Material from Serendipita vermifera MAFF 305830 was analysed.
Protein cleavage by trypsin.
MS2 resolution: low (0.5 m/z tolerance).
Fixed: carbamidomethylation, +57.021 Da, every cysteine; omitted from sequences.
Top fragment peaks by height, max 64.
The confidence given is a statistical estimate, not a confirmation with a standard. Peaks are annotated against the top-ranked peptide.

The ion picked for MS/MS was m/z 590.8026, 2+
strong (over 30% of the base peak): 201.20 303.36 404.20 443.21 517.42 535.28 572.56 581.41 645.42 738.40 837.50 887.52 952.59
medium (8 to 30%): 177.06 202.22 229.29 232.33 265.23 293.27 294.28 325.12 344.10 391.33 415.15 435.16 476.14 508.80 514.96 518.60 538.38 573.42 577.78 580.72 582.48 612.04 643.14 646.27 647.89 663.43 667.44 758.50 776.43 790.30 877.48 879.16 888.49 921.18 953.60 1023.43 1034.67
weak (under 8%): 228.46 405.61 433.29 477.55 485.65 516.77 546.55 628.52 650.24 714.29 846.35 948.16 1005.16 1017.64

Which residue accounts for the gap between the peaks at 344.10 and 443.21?
A residue mass of 99.07, that of valine (V), matches the observed gap of 99.11.

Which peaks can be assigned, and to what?
391.33 y3 +MLK; 538.38 y4 +F; 667.44 y5 +E; 738.40 y6 +A; 837.50 y7 +V; 952.59 y8 +D; 229.29 b2 +DI; 344.10 b3 +D; 443.21 b4 +V; 643.14 b6 +AE; 790.30 b7 +F; 1034.67 b9 +ML; 650.24 y5-17; 201.20 a2; 415.15 a4; 581.41 prec-18^2; 953.60 y8 13C

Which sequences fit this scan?
#1 DIDVAEFMLK [99%]

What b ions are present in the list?
b2, b3, b4, b6, b7 and b9.

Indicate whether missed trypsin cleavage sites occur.
None present.

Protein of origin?
Ribosome maturation protein SDO1/SBDS N-terminal domain-containing protein (M408DRAFT_129156, A0A0C2WSZ5), residues 81 to 90.

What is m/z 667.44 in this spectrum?
What appears at m/z 667.44 is y5, namely the last 5 residues (EFMLK), charge 1+.